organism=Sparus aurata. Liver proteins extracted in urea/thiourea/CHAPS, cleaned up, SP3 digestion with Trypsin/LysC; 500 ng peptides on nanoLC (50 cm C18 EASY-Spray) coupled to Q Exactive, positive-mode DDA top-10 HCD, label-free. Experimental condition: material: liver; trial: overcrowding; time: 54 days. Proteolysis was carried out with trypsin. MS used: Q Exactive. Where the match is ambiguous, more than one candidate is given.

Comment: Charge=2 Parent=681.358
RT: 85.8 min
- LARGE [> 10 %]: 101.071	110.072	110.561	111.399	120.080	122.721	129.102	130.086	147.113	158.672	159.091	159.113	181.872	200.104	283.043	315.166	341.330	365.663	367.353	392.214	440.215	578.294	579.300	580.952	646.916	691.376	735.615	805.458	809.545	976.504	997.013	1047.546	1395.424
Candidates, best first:
1) SVQADGLLWGTSK (0.99)
PTMs: none
Molecular formula: C60H96N16O20
Theoretical neutral mass: 1360.6987 Da
Share of listed intensity explained: 55%
Cleavages seen: 6 of 12
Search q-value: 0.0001
Protein: Eukaryotic translation elongation factor 1 delta b (guanine nucleotide exchange protein) (EEF1D, A0A671VS41)
Protein positions: 657-669
Organism: Sparus aurata
Observed mass: 1360.701 Da
Residues whose order the peaks leave open: S1-Q3, D5-L7, G10-S12
Peak annotations: 101.071 is Imm-Q; 129.102 is y1-H2O; 130.086 is y1-NH3; 147.113 is y1; 159.091 is Imm-W; 159.113 is a2; 200.104 is int QA; 315.166 is b3; 392.214 is y4; 578.294 is y5; 579.300 is y11-H2O^2; 691.376 is y6; 976.504 is y9; 1047.546 is y10